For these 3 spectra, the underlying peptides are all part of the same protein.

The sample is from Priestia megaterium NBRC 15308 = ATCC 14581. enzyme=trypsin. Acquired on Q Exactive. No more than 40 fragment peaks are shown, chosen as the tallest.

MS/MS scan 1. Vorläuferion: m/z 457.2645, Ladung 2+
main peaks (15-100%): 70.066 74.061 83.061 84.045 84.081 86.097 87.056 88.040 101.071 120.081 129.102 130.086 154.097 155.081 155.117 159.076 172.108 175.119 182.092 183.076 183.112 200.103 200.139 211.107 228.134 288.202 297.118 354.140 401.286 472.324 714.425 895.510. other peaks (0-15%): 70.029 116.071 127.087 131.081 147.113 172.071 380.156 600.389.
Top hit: QANGAALIR (prob. 99%)
What each peak is: 84.045 imm. Q-NH3, 86.097 imm. L/I, 87.056 imm. N, 101.071 a1, 172.108 a2, 175.119 y1, 182.092 b2-H2O, 183.076 b2-NH3, 200.103 b2, 288.202 y2, 297.118 b3-NH3, 354.140 b4-NH3, 401.286 y3, 472.324 y4, 714.425 y7

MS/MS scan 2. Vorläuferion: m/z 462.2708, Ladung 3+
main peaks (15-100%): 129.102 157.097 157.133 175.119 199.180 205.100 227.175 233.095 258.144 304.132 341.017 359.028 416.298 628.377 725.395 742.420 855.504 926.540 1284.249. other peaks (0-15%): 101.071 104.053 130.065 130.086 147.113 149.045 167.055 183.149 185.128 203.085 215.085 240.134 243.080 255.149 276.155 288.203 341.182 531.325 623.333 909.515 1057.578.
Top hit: ILTMAINPDKIR (prob. 99%)
What each peak is: 104.053 imm. M, 157.133 int(AI-CO), 175.119 y1, 185.128 int(AI), 199.180 a2, 203.085 int(MA), 205.100 int(TM-CO), 215.085 int(TM-H2O), 227.175 b2, 233.095 int(TM), 288.203 y2, 304.132 int(TMA), 341.182 int(PDK), 416.298 y3, 531.325 y4, 628.377 y5, 725.395 y6-NH3, 742.420 y6, 855.504 y7, 909.515 y8-NH3, 926.540 y8, 1057.578 y9

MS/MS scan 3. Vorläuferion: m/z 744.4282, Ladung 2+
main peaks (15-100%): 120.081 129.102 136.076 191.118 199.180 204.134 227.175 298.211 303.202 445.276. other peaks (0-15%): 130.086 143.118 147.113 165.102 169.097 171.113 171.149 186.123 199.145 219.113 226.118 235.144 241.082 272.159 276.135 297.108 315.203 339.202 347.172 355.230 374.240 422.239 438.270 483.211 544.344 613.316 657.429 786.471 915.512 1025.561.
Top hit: LIAFQEEIVAAVGK (prob. 99%)
What each peak is: 120.081 imm. F, 129.102 y1-H2O, 130.086 y1-NH3, 143.118 int(VA-CO), 147.113 y1, 171.113 int(VA), 186.123 y2-H2O, 191.118 int(AF-CO), 199.180 a2, 204.134 y2, 219.113 int(AF), 227.175 b2, 276.135 int(FQ), 298.211 b3, 303.202 y3, 347.172 int(AFQ), 374.240 y4, 445.276 b4, 544.344 y6, 657.429 y7, 786.471 y8, 915.512 y9, 1025.561 b9-H2O

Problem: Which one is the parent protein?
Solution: Polyribonucleotide nucleotidyltransferase (pnp, A0A0B6AVR9).

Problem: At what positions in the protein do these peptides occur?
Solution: QANGAALIR (27-35), LIAFQEEIVAAVGK (215-228), ILTMAINPDKIR (556-567).

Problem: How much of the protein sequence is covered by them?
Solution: In residues: 35 of 708, or 5%.